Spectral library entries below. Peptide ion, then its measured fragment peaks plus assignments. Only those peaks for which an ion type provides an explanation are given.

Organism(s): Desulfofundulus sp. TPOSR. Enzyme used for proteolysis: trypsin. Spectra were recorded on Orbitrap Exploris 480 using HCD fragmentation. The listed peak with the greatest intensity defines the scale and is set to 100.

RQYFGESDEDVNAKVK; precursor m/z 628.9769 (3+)
102.056 [62] immonium E
120.081 [37] immonium F
129.103 [54] y1-H2O
130.087 [20] y1-NH3
147.113 [23] y1
187.072 [21] internal GE
200.141 [12] internal AK
203.067 [14] internal SD
245.078 [17] internal DE
246.183 [20] y2
285.167 [13] b2
413.255 [15] internal VNAK
420.240 [12] a3
442.748 [13] y8-H2O^2
445.316 [15] y4
448.232 [53] b3
552.782 [15] y10^2
559.361 [71] y5
595.301 [64] b4
622.973 [13] parent-H2O^3
652.323 [83] b5
658.429 [32] y6
773.455 [58] y7
781.368 [100] b6
868.404 [31] b7
884.482 [13] y8-H2O
902.505 [27] y8
983.425 [48] b8
1017.517 [26] y9
1104.562 [20] y10
1112.486 [10] b9
1210.483 [10] b10-NH3
1227.491 [34] b10
P(correct): 99%

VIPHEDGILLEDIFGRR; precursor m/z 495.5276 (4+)
110.072 [21] immonium H
175.121 [7] y1
185.166 [75] a2
207.127 [7] internal PH-CO
213.160 [18] b2
235.121 [43] internal PH
267.112 [4] internal HE
324.703 [25] y5^2
382.217 [14] y6^2
446.739 [19] y7^2
479.190 [5] internal PHED
503.281 [29] y8^2
518.287 [5] y4-NH3
535.313 [6] y4
536.211 [6] internal PHEDG
557.297 [100] y14^3
559.823 [25] y9^2
589.649 [59] y15^3
644.879 [25] y11^2
648.405 [5] y5
649.297 [5] internal PHEDGI
702.393 [37] y12^2
748.369 [9] b7
757.908 [9] y13-H2O^2
763.418 [4] y6
766.910 [82] y13^2
826.930 [4] y14-NH3^2
835.441 [29] y14^2
861.451 [5] b8
875.448 [8] y7-NH3
P(correct): 99%